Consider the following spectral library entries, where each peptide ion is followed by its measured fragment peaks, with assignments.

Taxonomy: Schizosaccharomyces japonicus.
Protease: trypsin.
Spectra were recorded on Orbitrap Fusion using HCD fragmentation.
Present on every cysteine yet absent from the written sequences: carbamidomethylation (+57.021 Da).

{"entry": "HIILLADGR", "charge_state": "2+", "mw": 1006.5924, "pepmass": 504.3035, "mz": [110.071,113.675,147.114,173.469,175.209,183.148,193.095,211.144,223.154,230.154,232.140,244.165,251.149,255.952,276.115,300.061,302.045,325.322,346.224,364.235,416.037,472.289,486.316,531.287,554.277,557.795,598.316,598.974,638.385,644.371,646.829,666.382,683.407,722.403,733.437,757.455,776.461,797.426,801.450,870.538], "relInt": [0.110,0.026,0.026,0.153,0.025,0.038,0.028,0.039,0.343,0.031,0.199,0.034,0.277,0.026,0.029,0.039,0.055,0.026,0.097,0.072,0.050,0.032,0.058,0.085,0.044,0.039,0.034,0.037,0.084,0.253,0.068,0.041,0.057,0.035,0.045,1.000,0.039,0.090,0.070,0.293], "assignment": ["imm. H","","","","","","","","a2","b4-H2O 2+","y2","","b2","","","","","","b3-H2O","b3","","","","y5","","","","","","y6","","","","","","y7","b7","","","y8"]}
Match probability: 0.99

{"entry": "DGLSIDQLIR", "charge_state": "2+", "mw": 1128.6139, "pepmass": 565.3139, "mz": [133.085,173.056,173.128,173.467,173.485,175.119,201.123,258.144,286.139,288.203,355.160,373.172,393.208,402.162,437.237,440.249,468.244,481.258,529.346,556.303,556.814,572.225,627.348,644.373,683.257,700.280,741.386,749.308,757.456,813.365,826.462,827.476,844.489,844.674,847.444,891.474,926.443,935.502,979.532,1013.492], "relInt": [0.021,0.025,0.027,0.088,0.035,0.048,0.024,0.041,0.074,0.038,0.115,0.051,0.030,0.028,0.032,0.019,0.021,0.022,0.149,0.020,0.040,0.038,0.022,0.467,0.029,0.040,0.021,0.022,0.342,0.066,0.020,0.031,1.000,0.030,0.026,0.040,0.023,0.075,0.060,0.027], "assignment": ["","b2","int LS-CO","","","y1","int LS","a3","b3","y2","b4-H2O","b4","","","","","b5-H2O","","y4","","","","y5-NH3","y5","","","","","y6","","","","y7","","","","","","",""]}
Match probability: 0.99

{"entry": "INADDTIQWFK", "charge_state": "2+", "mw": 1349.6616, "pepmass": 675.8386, "mz": [106.060,111.882,118.040,125.024,139.537,142.561,147.113,148.281,158.092,173.463,173.482,183.113,186.087,200.139,211.108,228.134,233.551,289.557,294.180,299.172,480.261,590.310,591.295,608.319,631.276,644.297,658.324,721.408,722.398,733.230,822.448,919.470,937.476,1052.505,1123.541,1220.553,1237.586], "relInt": [0.027,0.034,0.040,0.046,0.038,0.044,0.052,0.038,0.045,0.335,0.480,0.095,0.075,0.080,0.092,0.398,0.048,0.054,0.121,0.120,0.395,0.064,0.081,0.299,0.058,0.092,0.062,0.232,0.115,0.063,0.291,0.070,0.548,0.678,1.000,0.183,0.445], "assignment": ["","","","","","","y1","","int NA-CO","","","","int NA","a2","b2-NH3","b2","","","y2","b3","y3","y4-H2O","y4-NH3","y4","","","","y5","","","y6","y7-H2O","y7","y8","y9","y10-NH3","y10"]}
Match probability: 0.99

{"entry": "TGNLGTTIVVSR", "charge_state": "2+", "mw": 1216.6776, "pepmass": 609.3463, "mz": [133.060,159.075,173.478,187.070,200.139,214.118,228.133,262.150,273.119,334.139,341.182,355.069,358.207,361.218,386.204,408.185,415.036,426.198,460.287,508.749,509.234,512.795,541.298,555.802,573.372,579.301,591.827,600.336,600.838,674.418,723.371,741.383,775.467,794.372,814.479,832.488,927.570,945.571,1059.609,1127.607], "relInt": [0.042,0.034,0.091,0.018,0.027,0.018,0.024,0.052,0.269,0.070,0.039,0.102,0.067,0.054,0.067,0.019,0.018,0.036,0.116,0.017,0.032,0.019,0.019,0.018,0.099,0.021,0.029,0.042,0.091,0.239,0.034,0.018,0.222,0.027,0.117,1.000,0.026,0.212,0.026,0.019], "assignment": ["","b2","","","int NL-CO","","int NL","y2","b3","","","","a4","y3","b4","","","b5-NH3","y4","","","","","","y5","","","prec-H2O 2+","prec-NH3 2+","y6","","b8-NH3","y7","","y8-H2O","y8","","y9","y10",""]}
Match probability: 0.99